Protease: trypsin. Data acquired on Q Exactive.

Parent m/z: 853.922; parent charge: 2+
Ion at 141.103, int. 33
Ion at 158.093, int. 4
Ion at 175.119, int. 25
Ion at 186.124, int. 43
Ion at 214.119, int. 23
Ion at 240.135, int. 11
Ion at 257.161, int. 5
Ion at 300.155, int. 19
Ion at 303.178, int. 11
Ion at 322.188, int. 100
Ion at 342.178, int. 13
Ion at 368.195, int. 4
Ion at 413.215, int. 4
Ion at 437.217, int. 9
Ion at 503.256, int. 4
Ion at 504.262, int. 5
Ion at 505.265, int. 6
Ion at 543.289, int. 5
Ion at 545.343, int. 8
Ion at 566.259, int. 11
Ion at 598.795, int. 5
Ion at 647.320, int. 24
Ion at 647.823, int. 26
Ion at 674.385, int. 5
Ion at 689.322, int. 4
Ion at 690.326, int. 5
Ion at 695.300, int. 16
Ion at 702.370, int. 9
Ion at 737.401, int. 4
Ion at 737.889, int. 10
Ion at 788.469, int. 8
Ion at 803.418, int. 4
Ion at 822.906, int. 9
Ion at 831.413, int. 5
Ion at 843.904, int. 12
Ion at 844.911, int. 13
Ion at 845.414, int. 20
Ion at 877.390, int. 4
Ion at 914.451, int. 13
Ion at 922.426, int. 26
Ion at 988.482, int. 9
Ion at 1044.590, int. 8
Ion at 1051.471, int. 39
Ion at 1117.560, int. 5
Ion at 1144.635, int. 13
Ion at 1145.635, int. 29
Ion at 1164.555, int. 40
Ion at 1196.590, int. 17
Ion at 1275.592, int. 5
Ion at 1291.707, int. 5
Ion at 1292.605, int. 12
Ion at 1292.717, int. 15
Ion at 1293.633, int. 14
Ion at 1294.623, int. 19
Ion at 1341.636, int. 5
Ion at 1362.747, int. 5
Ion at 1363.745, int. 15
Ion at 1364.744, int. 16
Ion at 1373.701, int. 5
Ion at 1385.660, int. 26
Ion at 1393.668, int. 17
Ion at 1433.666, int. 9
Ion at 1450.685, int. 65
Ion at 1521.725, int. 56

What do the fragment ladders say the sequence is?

The precursor ion (m/z 853.922, charge 2+) has a neutral mass of 1705.829 Da.

y series, read from the C-terminus, starting from water plus a proton (19.018):
y1 175.119: +156.101 = R
y2 322.188: +147.069 = F
y3 437.217: +115.029 = D
y4 566.259: +129.042 = E
y5 695.300: +129.041 = E
y7 922.426: +227.126 = a gap (could be A + R, or L/I + N, or Q + V, in either order)
y8 1051.471: +129.045 = E
y9 1164.555: +113.084 = L/I
y10 1292.605: +128.050 = Q
y11 1393.668: +101.063 = T
y12 1450.685: +57.017 = G
y13 1521.725: +71.040 = A
From the final y ion to the full peptide (MH+): 185.11 = K with the terminal +57.02

Beginning at a proton (1.007), read the b ions from the N-terminus:
b1 186.124: +185.117 = K with the terminal +57.02
b2 257.161: +71.037 = A
b? 543.289: +286.128 = a gap of unknown composition
b? 1385.660: +842.371 = a gap of unknown composition
Taking water and the last b ion from MH+ leaves 303.17 = a gap (could be F + R, in either order)

Result: [+57.0215]-KAGTQLE{227.126}EEDFR, incomplete where a mass is shown. I and L are not distinguished.

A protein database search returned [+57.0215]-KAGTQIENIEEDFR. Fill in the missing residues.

The gap of 227.126 is NI, calculated 227.127.
Whole peptide: calculated 1705.827 Da, measured 1705.829.

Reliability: 85%
Also possible: K[+57.0215]AGTQIENIEEDFR, probability 5%
Peak annotations, taking the likeliest candidate: 158.09 is y1-NH3 | 175.12 is y1 | 186.12 is b1 | 240.14 is b2-NH3 | 257.16 is b2 | 322.19 is y2 | 437.22 is y3 | 543.29 is b5 | 566.26 is y4 | 695.30 is y5 | 844.91 is p-H2O++ | 845.41 is p-NH3++ | 922.43 is y7 | 1051.47 is y8 | 1164.56 is y9 | 1275.59 is y10-NH3 | 1292.61 is y10 | 1385.66 is b12 | 1393.67 is y11 | 1433.67 is y12-NH3 | 1450.69 is y12 | 1521.73 is y13